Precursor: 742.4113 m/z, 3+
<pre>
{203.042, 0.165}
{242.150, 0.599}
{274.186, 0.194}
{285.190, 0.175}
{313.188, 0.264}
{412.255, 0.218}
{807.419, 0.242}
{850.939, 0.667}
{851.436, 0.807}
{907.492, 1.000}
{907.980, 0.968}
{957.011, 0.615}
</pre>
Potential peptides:
  AGLAVLSVLEELGALDRDEVR (0.90)
Chemical formula: C96H165N27O33; Calculated monoisotopic mass: 2224.2063 Da; Explained intensity: 81%; Cleavages seen: 6 of 20; Protein match: Aminotransferase class III (RAM_03275, A0A9R0NR68); Residues: 318-338; Organism: Amycolatopsis mediterranei; Stretches of unproven order: A1-L3, V8-E19, V20-R21
Peak labels: 242.150 b3, 274.186 y2, 285.190 a4, 313.188 b4, 412.255 b5, 807.419 y14++, 850.939 y15++, 851.436 y15++ M+1, 907.492 y16++, 957.011 y17++

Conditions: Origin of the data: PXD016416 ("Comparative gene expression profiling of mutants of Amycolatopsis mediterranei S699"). The sample under study is from Amycolatopsis mediterranei S699. Recorded for this sample: material: cells. Digestion protease: trypsin. Acquisition instrument: Q Exactive.